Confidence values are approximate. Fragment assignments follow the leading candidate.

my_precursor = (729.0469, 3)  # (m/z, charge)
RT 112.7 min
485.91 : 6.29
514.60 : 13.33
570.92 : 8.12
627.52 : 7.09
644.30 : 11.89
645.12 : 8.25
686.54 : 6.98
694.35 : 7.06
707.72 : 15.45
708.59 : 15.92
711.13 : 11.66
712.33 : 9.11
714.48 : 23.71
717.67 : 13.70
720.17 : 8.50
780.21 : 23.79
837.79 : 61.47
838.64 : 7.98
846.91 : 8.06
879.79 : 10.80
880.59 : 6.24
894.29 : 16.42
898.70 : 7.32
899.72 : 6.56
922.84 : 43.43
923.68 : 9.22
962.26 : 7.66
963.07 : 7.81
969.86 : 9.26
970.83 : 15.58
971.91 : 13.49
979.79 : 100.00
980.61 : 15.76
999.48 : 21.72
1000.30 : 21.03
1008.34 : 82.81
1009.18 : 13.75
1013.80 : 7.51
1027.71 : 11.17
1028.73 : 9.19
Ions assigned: 485.91: y8^2, 570.92: y10^2 or b11-18^2, 627.52: b6, 644.30: y11^2 or y5-17, 694.35: y12^2, 780.21: y14^2, 837.79: y15^2, 894.29: y16^2, 922.84: y17^2, 963.07: b18^2, 979.79: y18^2, 1008.34: y19^2, 1027.71: y9, 1028.73: y9 isotope
Proposed peptide: [Carbamidomethyl]-IGNGLDDGVFLGPVIREDNK
How sure: 75%
Other possibilities: none of these (prob. 25%)
Precursor neutral mass: 2184.119 Da

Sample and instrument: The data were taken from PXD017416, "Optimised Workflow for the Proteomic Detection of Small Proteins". The biological material was derived from Bacillus subtilis subsp. subtilis str. 168. Experimental condition: strain: 168 trp+; material: cells; extract: Lys-C digest; method: LTQ Orbitrap Elite, CID. Dissociation method: CID. Low-resolution MS/MS; allow 0.5 m/z on fragment masses.